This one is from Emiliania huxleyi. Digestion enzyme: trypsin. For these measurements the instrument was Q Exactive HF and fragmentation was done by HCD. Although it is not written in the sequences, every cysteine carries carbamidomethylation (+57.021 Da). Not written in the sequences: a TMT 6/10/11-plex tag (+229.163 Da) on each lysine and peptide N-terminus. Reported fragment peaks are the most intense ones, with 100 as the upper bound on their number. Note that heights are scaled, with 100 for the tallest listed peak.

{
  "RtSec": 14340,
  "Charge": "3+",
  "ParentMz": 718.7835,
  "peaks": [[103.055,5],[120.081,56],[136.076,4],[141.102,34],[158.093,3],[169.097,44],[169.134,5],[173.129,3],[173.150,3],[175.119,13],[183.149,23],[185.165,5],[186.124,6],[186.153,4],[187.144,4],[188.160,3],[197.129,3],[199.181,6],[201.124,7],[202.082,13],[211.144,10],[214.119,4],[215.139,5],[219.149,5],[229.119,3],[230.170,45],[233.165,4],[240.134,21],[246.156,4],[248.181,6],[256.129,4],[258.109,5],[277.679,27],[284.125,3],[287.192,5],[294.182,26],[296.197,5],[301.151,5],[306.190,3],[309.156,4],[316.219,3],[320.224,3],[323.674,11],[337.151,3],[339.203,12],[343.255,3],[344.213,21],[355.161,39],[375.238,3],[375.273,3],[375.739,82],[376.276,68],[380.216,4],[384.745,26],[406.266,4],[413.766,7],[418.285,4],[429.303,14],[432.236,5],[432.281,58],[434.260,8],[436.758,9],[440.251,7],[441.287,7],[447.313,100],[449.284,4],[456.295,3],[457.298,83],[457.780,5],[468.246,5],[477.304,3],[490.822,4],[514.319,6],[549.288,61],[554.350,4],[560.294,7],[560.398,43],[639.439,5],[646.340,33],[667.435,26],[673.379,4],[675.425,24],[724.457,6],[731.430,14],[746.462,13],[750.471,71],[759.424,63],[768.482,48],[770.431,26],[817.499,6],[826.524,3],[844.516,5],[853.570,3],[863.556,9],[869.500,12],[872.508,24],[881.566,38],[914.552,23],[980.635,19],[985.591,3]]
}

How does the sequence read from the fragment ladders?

The precursor appears at m/z 718.7835 with charge 3+; its neutral mass is 2153.329 Da.

y series from the C-terminal end, starting value H2O + H+ (19.018):
y1 376.276: +357.258 = K(+229.16)
y2 447.313: +71.037 = A
y3 560.398: +113.085 = L/I
y4 675.425: +115.027 = D
y5 746.462: +71.037 = A
y6 817.499: +71.037 = A
y7 914.552: +97.053 = P
Between the last y ion and the whole peptide (MH+): 1239.78 = an unread stretch

Reading from the N-terminal end, the b series starts at a proton (1.007):
b1 344.213: +343.206 = N with the terminal +229.16
b2 457.298: +113.085 = L/I
b3 554.350: +97.052 = P
b4 667.435: +113.085 = L/I
b5 768.482: +101.047 = T
b6 881.566: +113.084 = L/I
b7 980.635: +99.069 = V

From b 980.635, y 914.552 and the neutral mass: 260.16 = a gap that may be F + L/I (this step gives no order)

Putting the steps together: NLPLTLV[gap 260.16]PAADLAK. This is not a full sequence. L stands for leucine or isoleucine, which have the same mass.

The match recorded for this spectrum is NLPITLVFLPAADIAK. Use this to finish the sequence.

- FL: calculated 260.152, observed 260.16
Whole peptide: calculated 2153.323 Da, measured 2153.329.

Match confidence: 0.99
Peak labels: 376.276 y1 | 447.313 y2 | 560.398 y3 | 675.425 y4 | 746.462 y5 | 817.499 y6 | 914.552 y7 | 457.780 y7++ | 514.319 y8++ | 344.213 b1 | 457.298 b2 | 554.350 b3 | 667.435 b4 | 768.482 b5 | 881.566 b6 | 980.635 b7 | 750.471 b5-H2O | 863.556 b6-H2O | 316.219 a1 | 429.303 a2 | 639.439 a4 | 853.570 a6 | 141.102 int PA-CO | 169.097 int PA | 183.149 int LP-CO | 187.144 int IT-CO | 197.129 int IT-H2O | 201.124 int DI-CO | 211.144 int LP | 215.139 int IT | 229.119 int DI | 240.134 int PAA | 258.109 int AAD | 355.161 int PAAD | 468.246 int PAADI | 120.081 Imm-F | 230.170 tag ion
Looks chimeric with: GFDPLLLSNVVPIQWAR, 3+, precursor 718.75. Ions: 175.119 y1 | 246.156 y2 | 432.236 y3 | 434.260 b2 | 549.288 b3 | 560.294 y4 | 646.340 b4 | 673.379 y5 | 759.424 b5 | 770.431 y6 | 869.500 y7 | 872.508 b6 | 985.591 b7